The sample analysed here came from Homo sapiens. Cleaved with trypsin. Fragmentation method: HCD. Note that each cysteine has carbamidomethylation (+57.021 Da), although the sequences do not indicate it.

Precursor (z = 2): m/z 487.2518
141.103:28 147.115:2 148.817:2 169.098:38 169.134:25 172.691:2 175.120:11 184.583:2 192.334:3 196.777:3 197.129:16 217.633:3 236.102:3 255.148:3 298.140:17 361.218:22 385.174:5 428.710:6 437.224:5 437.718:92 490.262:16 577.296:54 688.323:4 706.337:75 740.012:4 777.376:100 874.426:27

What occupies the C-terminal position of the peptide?
R, that is, arginine.

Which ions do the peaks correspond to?
y1 +R 175.120
y3 +SV 361.218
y4 +E 490.262
y5 +S 577.296
y6 +Q(deam) 706.337
y7 +A 777.376
y8 +P 874.426
y8^2+ 437.718
b2 +VP 197.129
y6-H2O 688.323
y8-H2O^2+ 428.710
a2 169.134
int PA-CO 141.103
int PA 169.098
int PAQ(deam) 298.140
int PAQ(deam)S 385.174

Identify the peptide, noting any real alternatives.
VPAQ(deam)SESVR
Chance of being right: 0.99

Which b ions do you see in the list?
b2.

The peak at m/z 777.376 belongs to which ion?
You are looking at y7 at m/z 777.376, which corresponds to the last 7 residues (AQSESVR), charge 1+.